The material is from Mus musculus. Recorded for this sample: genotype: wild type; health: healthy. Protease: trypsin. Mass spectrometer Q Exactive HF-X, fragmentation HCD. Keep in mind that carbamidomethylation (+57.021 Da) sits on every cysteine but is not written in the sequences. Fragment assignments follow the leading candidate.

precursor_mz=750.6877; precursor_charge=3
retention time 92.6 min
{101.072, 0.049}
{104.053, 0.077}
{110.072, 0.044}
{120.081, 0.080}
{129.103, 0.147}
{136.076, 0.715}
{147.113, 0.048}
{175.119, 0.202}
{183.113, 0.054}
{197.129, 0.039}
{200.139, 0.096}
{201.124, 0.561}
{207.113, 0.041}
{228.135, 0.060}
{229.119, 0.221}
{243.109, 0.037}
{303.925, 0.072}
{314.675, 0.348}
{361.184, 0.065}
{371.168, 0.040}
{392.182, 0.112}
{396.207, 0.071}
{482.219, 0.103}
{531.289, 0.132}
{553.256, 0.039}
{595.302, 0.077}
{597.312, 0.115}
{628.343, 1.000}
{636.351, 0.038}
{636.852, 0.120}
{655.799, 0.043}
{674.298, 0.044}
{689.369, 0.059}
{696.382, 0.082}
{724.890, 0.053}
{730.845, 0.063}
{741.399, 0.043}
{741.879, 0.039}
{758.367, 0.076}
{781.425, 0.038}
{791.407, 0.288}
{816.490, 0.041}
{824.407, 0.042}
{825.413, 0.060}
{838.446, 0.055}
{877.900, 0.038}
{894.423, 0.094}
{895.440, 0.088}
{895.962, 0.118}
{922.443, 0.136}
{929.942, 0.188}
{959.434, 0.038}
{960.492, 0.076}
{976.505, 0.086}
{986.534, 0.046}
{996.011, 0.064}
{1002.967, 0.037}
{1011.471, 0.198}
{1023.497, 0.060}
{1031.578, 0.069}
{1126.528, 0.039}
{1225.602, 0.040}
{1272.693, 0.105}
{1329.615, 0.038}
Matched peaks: nothing assigned
Sequence: none found
Neutral mass: 2249.041 Da